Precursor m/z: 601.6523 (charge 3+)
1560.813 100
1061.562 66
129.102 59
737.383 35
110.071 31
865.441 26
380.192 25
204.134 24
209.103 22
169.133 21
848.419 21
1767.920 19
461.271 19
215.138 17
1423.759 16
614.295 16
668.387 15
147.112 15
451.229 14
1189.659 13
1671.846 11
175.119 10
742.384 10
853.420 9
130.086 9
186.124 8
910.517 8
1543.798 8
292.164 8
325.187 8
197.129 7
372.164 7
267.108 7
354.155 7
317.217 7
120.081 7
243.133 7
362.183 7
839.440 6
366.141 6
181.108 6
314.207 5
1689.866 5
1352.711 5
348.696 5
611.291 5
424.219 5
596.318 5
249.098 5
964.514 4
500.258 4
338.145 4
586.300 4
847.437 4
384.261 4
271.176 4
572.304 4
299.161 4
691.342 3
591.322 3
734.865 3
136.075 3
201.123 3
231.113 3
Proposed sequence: LEHAYKPVQFEGSLGK
Posterior probability: 99%
Elemental formula: C83H127N21O24
Calculated monoisotopic mass: 1801.9363 Da
Share of listed intensity explained: 87%
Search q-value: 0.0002
Order not fixed by the main ion series: F10-E11, G12-S13
Marked peaks: y14 = 1560.813 | y10 = 1061.562 | y1-H2O = 129.102 | y7 = 737.383 | imm(H) = 110.071 | y8 = 865.441 | b3 = 380.192 | y2 = 204.134 | internal HA = 209.103 | internal PV-CO = 169.133 | y8-NH3 = 848.419 | y5 = 461.271 | a2 = 215.138 | y13 = 1423.759 | b5 = 614.295 | y1 = 147.112 | b4 = 451.229 | y11 = 1189.659 | y15-H2O = 1671.846 | b6 = 742.384 | y1-NH3 = 130.086 | y2-H2O = 186.124 | y14-NH3 = 1543.798 | internal YK = 292.164 | internal PVQ = 325.187 | internal PV = 197.129 | internal HAY = 372.164 | internal EH = 267.108 | y3 = 317.217 | imm(F) = 120.081 | b2 = 243.133 | b3-H2O = 362.183 | b7 = 839.440 | internal HA-CO = 181.108 | y15 = 1689.866 | y12 = 1352.711 | y8-H2O^2 = 424.219 | internal EH-H2O = 249.098 | y9 = 964.514 | internal HAYK = 500.258 | internal EHA = 338.145 | a5 = 586.300 | y8-H2O = 847.437 | y6-H2O = 572.304 | b12-H2O^2 = 691.342 | b13-H2O^2 = 734.865 | imm(Y) = 136.075 | internal SL = 201.123

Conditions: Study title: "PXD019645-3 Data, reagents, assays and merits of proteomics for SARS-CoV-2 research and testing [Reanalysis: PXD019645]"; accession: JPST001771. Sample details: material: cells. Enzyme used for proteolysis: trypsin. Mass spectrometer used: Orbitrap Fusion Lumos.